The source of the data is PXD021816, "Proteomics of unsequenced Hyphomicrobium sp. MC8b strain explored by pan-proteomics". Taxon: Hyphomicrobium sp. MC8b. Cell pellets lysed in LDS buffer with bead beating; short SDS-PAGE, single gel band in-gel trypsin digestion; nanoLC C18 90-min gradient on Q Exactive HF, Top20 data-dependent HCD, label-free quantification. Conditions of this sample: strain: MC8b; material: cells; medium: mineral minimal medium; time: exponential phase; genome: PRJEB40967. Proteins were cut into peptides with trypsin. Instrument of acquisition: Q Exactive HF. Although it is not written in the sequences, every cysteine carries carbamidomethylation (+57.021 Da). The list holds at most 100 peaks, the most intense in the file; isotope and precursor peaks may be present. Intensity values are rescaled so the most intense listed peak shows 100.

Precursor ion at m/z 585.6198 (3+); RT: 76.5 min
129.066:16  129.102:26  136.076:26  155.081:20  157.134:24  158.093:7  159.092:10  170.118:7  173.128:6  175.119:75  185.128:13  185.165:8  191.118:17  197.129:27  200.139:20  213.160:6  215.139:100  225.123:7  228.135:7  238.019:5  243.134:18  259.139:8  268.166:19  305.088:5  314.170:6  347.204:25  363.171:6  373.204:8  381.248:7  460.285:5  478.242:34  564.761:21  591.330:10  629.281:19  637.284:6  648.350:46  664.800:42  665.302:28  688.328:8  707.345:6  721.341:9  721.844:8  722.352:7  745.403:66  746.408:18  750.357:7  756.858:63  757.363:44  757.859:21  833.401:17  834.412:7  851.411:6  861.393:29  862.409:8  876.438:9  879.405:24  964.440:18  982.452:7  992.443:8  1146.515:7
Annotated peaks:
ion	m/z
y1+	175.119
y3+	347.204
y4+	478.242
y5+	591.330
y6+	648.350
y7+	745.403
y7++	373.204
y8+	876.438
y10++	564.761
y11++	629.281
y12++	664.800
y13++	721.341
y14++	756.858
b2+	243.134
b3+	314.170
b8+	879.405
y1-NH3+	158.093
y2-NH3+	259.139
b2-H2O+	225.123
b8-H2O+	861.393
b9-H2O+	992.443
b11-H2O+	1146.515
a2+	215.139
a8+	851.411
int PG	155.081
int IA-CO	157.134
int IA	185.128
int PGL	268.166
y12++ 13C	665.302
y13++ 13C	721.844
y13++ 13C2	722.352
y7+ 13C	746.408
y14++ 13C	757.363
y14++ 13C2	757.859
Top candidate: EIAIAETEMPGLMATR with a sodium ion in place of a proton (+21.982 Da); the site is not settled - probable
Neutral mass: 1753.838 Da